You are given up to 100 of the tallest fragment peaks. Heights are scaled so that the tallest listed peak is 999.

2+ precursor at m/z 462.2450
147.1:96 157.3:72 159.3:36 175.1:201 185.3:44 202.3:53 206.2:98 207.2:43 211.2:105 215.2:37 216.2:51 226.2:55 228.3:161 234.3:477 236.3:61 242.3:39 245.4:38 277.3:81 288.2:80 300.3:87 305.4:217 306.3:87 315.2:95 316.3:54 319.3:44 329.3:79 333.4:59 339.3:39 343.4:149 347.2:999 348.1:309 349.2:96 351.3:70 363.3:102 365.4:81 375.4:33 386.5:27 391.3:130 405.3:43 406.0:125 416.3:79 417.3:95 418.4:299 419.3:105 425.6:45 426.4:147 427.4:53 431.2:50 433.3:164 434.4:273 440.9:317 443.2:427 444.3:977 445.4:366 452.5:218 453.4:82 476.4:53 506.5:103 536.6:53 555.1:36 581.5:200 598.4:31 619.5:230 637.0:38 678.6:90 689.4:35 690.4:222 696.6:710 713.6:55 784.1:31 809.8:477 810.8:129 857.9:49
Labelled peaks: 147.1 (y1 +K); 234.3 (y2 +S); 305.4 (y3 +A); 418.4 (y4 +I); 581.5 (y5 +Y); 696.6 (y6 +D); 809.8 (y7 +L); 228.3 (b2 +(carb)-AL); 343.4 (b3 +D); 506.5 (b4 +Y); 619.5 (b5 +I); 690.4 (b6 +A); 216.2 (y2-H2O); 419.3 (y4 isotope); 810.8 (y7 isotope)
Proposed peptides:
* (carb)-ALDYIASK (more likely than not)

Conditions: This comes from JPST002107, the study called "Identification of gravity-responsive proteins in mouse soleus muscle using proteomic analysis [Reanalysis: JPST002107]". The sample was obtained from Mus musculus. Peptides were produced with trypsin as the protease. Precursors were fragmented using CID; instrument: LTQ Orbitrap Elite. MS2 resolution: low (0.5 m/z tolerance).